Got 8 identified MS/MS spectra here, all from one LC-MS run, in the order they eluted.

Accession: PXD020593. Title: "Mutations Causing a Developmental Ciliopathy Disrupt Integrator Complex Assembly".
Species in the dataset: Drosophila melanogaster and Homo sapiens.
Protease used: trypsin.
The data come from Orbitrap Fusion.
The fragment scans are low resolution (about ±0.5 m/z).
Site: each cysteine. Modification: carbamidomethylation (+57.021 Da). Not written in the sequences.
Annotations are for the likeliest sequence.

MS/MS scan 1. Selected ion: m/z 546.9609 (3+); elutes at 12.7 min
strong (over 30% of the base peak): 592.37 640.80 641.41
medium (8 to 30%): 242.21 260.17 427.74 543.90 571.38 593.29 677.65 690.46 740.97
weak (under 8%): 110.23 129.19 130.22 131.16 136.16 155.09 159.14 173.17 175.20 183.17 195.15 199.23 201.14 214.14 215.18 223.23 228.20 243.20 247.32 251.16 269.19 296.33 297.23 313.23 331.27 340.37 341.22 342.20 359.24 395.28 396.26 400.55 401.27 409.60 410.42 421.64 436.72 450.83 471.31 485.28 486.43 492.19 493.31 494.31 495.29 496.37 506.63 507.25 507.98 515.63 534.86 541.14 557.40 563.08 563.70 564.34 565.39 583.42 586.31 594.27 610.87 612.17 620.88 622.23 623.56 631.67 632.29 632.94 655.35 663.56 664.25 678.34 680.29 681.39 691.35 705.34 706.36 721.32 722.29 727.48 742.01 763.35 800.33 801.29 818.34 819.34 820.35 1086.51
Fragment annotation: a2 (131.16) | b2 (159.14) | y1 (175.20) | b3-H2O (242.21) | b3 (260.17) | y12+++ (427.74) | y5 (586.31) | y11++ (592.37) | y12++ (640.80) | y13++ (690.46) | y14++ (740.97)
Peptide candidates:
- SATVPGNAAQRPNLSR | firm
PTMs: none
Elemental formula: C67H115N25O23
Protein match: Negative elongation factor A (Nelf-A, Q86NP2)
Taxon: Drosophila melanogaster
Observed mass: 1637.861 Da

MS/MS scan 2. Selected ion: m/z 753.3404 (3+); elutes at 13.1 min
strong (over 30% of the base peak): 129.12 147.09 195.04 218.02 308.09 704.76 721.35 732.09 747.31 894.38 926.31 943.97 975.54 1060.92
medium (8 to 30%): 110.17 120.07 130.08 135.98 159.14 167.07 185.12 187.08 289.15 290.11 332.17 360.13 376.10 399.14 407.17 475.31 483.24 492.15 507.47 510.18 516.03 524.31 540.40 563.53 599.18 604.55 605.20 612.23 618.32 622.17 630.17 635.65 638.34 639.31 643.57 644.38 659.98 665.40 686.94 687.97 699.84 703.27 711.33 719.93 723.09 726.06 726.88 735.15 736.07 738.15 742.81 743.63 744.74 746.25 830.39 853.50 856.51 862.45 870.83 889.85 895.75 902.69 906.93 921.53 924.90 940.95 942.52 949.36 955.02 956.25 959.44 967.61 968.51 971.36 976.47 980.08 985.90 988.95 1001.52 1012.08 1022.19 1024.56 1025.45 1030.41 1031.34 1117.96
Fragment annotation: y1-H2O (129.12) | y1 (147.09) | a2 (167.07) | b2 (195.04) | y2 (218.02) | y3 (289.15) | b3 (308.09) | y4 (360.13) | b4 (407.17) | y12++ (644.38) | b21+++ (704.76) | prec-H2O+++ (747.31) | b16++ (870.83) | y9 (894.38) | y18++ (926.31) | b10 (971.36) | y21++ (1060.92)
Peptide candidates:
- HGIVGASSM(+15.99)DQQHMMNASAAAK | firm
PTMs: oxidation on M9
Elemental formula: C90H148N30O32S3
Protein match: Protein split ends (spen, Q8SX83)
Taxon: Drosophila melanogaster
Observed mass: 2256.999 Da

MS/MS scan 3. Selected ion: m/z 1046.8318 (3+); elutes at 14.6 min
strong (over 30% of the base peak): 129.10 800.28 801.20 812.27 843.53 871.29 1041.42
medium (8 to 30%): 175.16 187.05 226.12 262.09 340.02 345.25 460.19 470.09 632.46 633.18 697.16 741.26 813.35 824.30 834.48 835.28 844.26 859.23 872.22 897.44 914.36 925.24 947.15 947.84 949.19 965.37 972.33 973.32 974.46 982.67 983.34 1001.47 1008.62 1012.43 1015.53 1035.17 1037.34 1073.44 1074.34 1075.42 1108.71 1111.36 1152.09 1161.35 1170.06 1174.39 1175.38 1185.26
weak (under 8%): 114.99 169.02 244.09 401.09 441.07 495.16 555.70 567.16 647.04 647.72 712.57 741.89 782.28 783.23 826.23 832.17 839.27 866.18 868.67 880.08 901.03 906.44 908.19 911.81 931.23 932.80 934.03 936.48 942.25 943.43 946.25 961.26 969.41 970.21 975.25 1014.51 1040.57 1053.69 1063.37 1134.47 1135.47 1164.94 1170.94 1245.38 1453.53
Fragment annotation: a2 (187.05) | y3 (345.25) | y4 (460.19) | b6 (697.16) | y8-H2O (782.28) | y8-NH3 (783.23) | y8 (800.28) | y8 isotope (801.20) | b7 (812.27) | b7 isotope (813.35) | y18-H2O++ (834.48) | y18++ (843.53) | y9 (871.29) | y9 isotope (872.22) | y20++ (936.48) | b18++ (947.84) | y10 (972.33) | y30+++ (1008.62) | b9 (1037.34) | y11 (1073.44) | y11 isotope (1074.34) | b21-NH3++ or b21-H2O++ (1075.42) | b22++ (1134.47) | b23++ (1170.06) | y12 (1174.39) | y13 (1245.38) | b13 (1453.53)
Peptide candidates:
- DVKPKEDPQETGEPAGNTATTTAPAGDDAVR | firm
PTMs: none
Elemental formula: C129H208N38O53
Protein match: Eukaryotic translation initiation factor 4E1 (eIF4E1, P48598)
Taxon: Drosophila melanogaster
Observed mass: 3137.474 Da

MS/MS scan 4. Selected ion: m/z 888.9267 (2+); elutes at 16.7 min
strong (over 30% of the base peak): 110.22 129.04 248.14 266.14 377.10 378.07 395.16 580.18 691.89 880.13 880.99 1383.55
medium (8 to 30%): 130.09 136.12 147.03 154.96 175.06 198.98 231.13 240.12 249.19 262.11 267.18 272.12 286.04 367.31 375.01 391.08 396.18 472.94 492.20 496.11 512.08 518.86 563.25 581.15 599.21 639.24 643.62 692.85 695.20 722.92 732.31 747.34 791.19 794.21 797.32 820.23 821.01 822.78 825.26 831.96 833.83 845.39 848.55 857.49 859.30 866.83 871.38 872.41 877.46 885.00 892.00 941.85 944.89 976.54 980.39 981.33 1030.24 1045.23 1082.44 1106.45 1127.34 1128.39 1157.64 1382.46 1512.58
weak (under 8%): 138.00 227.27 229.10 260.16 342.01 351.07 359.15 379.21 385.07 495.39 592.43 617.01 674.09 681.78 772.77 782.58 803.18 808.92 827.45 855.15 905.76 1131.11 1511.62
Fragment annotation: imm. Y (136.12) | y1 (175.06) | b2-H2O (248.14) | b2 (266.14) | y2-NH3 (286.04) | a3 (367.31) | b3-H2O (377.10) | b3-H2O isotope (378.07) | b3 (395.16) | b3 isotope (396.18) | b4 (492.20) | y4-NH3 (563.25) | y4 (580.18) | y4 isotope (581.15) | y11++ (691.89) | y5 (695.20) | y6 (794.21) | b7 (797.32) | y13++ (820.23) | prec-H2O++ (880.13) | y7 (980.39) | y7 isotope (981.33) | b9 (1082.44) | y8 (1127.34) | y8 isotope (1128.39) | y11 (1382.46) | y12 (1511.62)
Peptide candidates:
- HKEPGTFWVDNYQR | firm
PTMs: none
Elemental formula: C81H113N23O23
Protein match: Exosome complex component RRP40 (Rrp40, Q8IPX7)
Taxon: Drosophila melanogaster
Observed mass: 1775.839 Da

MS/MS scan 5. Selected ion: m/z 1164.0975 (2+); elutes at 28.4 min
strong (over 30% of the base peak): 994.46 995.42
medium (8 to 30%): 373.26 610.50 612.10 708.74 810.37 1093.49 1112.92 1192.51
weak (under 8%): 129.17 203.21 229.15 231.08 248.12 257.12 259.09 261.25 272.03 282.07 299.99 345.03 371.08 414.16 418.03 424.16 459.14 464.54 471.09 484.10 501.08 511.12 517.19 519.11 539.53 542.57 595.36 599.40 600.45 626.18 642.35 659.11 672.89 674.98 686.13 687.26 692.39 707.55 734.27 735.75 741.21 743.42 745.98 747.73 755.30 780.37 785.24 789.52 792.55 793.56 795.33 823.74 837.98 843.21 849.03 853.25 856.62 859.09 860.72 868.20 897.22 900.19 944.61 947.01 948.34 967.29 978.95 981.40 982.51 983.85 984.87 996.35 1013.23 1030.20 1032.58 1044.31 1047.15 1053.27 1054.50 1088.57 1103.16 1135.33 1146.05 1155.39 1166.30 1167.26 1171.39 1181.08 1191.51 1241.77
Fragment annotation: y3 (373.26) | a5 (418.03) | y4-NH3 (484.10) | y4 (501.08) | a6 (519.11) | a8 (734.27) | y9 (994.46) | y9 isotope (995.42) | y10 (1093.49) | b11 (1135.33) | y11 (1192.51)
Peptide candidates:
- SSSPSTQSEMLVVPPLSVQPTR | good
PTMs: none
Elemental formula: C99H167N27O35S
Observed mass: 2326.180 Da

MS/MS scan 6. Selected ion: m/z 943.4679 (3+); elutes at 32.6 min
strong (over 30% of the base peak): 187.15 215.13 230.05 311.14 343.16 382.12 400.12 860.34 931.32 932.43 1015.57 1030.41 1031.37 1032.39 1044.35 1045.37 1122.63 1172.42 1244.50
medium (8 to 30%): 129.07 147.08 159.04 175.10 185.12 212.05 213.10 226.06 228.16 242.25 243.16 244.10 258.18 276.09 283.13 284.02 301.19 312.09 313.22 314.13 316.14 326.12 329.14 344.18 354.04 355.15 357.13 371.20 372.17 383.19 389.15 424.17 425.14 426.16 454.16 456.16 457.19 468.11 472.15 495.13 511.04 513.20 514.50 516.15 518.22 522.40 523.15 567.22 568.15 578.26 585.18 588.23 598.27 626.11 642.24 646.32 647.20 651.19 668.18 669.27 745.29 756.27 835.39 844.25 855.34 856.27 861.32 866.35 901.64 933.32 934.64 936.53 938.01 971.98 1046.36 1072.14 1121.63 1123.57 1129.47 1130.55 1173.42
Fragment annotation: y1 (175.10) | a2 (187.15) | b2 (215.13) | b3-NH3 (326.12) | b3 (343.16) | b4 (457.19) | b5-H2O (567.22) | b5 (585.18) | y4 (588.23) | b6-H2O (668.18) | y14++ (844.25) | y16++ (936.53) | y17++ (971.98) | y18++ (1015.57) | y8 (1044.35) | y8 isotope (1045.37) | y19++ (1072.14) | y20++ (1122.63) | y9 (1172.42) | y9 isotope (1173.42)
Peptide candidates:
- TIQNQTISAAIESDAIQPLMDHFER | firm
PTMs: none
Elemental formula: C121H194N34O42S
Protein match: Protein associated with topo II related - 1, isoform A (Patr-1, Q9VEN9)
Taxon: Drosophila melanogaster
Observed mass: 2827.382 Da

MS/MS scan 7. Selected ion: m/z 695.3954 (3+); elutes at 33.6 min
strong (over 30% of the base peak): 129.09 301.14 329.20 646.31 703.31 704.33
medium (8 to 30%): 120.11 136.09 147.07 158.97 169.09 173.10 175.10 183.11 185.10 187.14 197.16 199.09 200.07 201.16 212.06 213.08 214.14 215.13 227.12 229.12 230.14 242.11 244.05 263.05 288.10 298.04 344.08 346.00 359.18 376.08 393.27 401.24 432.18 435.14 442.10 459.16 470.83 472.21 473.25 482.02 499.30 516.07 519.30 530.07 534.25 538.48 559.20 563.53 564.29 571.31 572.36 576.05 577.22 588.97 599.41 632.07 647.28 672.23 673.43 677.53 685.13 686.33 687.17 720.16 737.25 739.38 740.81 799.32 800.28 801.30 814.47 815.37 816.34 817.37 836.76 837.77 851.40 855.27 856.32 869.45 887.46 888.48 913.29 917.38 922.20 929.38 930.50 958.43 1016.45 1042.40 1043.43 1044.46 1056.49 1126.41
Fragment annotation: b2 (173.10) | y1 (175.10) | b3-H2O (212.06) | y2 (288.10) | a4 (301.14) | b4 (329.20) | y3 (401.24) | y5-H2O (571.31) | b14++ (599.41) | y6 (646.31) | y6 isotope (647.28) | y15++ (673.43) | y7-NH3 (686.33) | y7 (703.31) | y7 isotope (704.33) | b8 (739.38) | y8 (816.34) | y8 isotope (817.37) | y9 (887.46) | y9 isotope (888.48) | y10 (958.43)
Peptide candidates:
- ATGVPLSIASSAAAALGGSTIIR | firm
PTMs: none
Elemental formula: C90H158N26O30
Observed mass: 2083.164 Da

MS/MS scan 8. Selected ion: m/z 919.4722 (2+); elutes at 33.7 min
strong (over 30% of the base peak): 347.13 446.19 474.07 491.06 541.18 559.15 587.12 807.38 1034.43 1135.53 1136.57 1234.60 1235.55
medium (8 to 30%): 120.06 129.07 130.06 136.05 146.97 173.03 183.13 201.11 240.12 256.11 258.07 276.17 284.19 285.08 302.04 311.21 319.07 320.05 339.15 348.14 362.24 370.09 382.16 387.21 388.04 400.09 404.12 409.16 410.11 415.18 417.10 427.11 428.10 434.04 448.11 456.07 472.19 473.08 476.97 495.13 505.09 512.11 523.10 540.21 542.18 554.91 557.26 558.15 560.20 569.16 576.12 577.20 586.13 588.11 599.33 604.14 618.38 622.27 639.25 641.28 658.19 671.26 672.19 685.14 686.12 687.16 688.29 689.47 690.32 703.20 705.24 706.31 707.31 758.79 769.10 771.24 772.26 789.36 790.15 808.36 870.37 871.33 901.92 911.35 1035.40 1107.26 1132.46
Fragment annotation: imm. F (120.06) | y1 (146.97) | b2 (173.03) | y2-H2O (258.07) | y2 (276.17) | b3-H2O (302.04) | b3 (320.05) | y3 (347.13) | b4-NH3 (417.10) | b4 (434.04) | y4 (446.19) | b5-H2O (473.08) | b5-NH3 (474.07) | b5 (491.06) | y5 (559.15) | y5 isotope (560.20) | a6 (576.12) | b6-H2O (586.13) | b6-NH3 (587.12) | b6-NH3 isotope (588.11) | b6 (604.14) | b7-H2O (685.14) | b7-NH3 (686.12) | y6-H2O (688.29) | b7 (703.20) | y6 (706.31) | y6 isotope (707.31) | y7-H2O (789.36) | y7 (807.38) | y7 isotope (808.36) | y9 (1034.43) | y9 isotope (1035.40) | b11 (1132.46) | y10 (1135.53) | y10 isotope (1136.57) | y11 (1234.60) | y11 isotope (1235.55)
Peptide candidates:
- DGM(+15.99)NGIVTNLTFLVAEK | firm
PTMs: oxidation on M3
Elemental formula: C80H132N20O27S
Protein match: Integrator complex subunit 3 (IntS3, Q7PLS8)
Taxon: Drosophila melanogaster
Observed mass: 1836.930 Da